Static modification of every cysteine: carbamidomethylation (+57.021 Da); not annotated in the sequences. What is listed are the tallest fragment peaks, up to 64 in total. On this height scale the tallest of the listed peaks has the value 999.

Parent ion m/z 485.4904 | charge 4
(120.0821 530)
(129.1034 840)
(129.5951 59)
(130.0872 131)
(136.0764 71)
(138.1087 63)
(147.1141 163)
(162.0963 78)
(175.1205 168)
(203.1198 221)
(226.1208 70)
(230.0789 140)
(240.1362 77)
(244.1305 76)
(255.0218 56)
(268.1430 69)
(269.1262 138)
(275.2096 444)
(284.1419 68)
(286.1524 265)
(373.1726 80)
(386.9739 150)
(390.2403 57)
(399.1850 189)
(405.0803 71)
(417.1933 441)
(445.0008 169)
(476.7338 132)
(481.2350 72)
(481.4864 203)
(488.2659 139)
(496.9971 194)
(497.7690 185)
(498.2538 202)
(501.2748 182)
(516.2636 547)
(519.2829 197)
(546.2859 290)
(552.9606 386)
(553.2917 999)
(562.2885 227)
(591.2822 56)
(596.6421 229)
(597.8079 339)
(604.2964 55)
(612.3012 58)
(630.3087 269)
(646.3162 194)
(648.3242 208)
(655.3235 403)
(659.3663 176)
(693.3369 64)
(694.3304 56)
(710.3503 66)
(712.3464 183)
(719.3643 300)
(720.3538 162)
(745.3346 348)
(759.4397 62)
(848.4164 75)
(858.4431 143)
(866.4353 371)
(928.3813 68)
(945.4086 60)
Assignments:
| m/z | ion |
|---|---|
| 147.1141 | y1 +K |
| 275.2096 | y2 +K |
| 138.1087 | y2^2 |
| 390.2403 | y3 +D |
| 519.2829 | y4 +E |
| 648.3242 | y5 +E |
| 719.3643 | y6 +A |
| 866.4353 | y7 +F |
| 497.7690 | y8^2 +K |
| 562.2885 | y9^2 +E |
| 597.8079 | y10^2 +A |
| 655.3235 | y11^2 +D |
| 712.3464 | y12^2 +N |
| 286.1524 | b2 +ER |
| 417.1933 | b3 +M |
| 516.2636 | b4 +V |
| 630.3087 | b5 +N |
| 745.3346 | b6 +D |
| 373.1726 | b6^2 |
| 945.4086 | b8 +AE |
| 646.3162 | b11^2 +KFA |
| 129.1034 | y1-H2O |
| 130.0872 | y1-NH3 |
| 129.5951 | y2-NH3^2 |
| 501.2748 | y4-H2O |
| 848.4164 | y7-H2O |
| 553.2917 | y9-H2O^2 |
| 268.1430 | b2-H2O |
| 269.1262 | b2-NH3 |
| 399.1850 | b3-H2O |
| 498.2538 | b4-H2O |
| 612.3012 | b5-H2O |
| 928.3813 | b8-NH3 |
| 488.2659 | a4 |
| 481.2350 | parent-NH3^4 |
| 230.0789 | internal ND |
| 244.1305 | internal DK |
| 120.0821 | imm F |
Putative peptide: ERMVNDAEKFAEEDKK
Confidence: almost certain
Mods: none; Mass error: +8.9 ppm; Bond coverage: 14 of 15; Protein match: Endoplasmic reticulum chaperone BiP (HSPA5, P11021); Measured neutral mass: 1937.932 Da; Residues the ladder does not order: E1-R2

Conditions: The sample comes from Homo sapiens. Acquired with HCD fragmentation.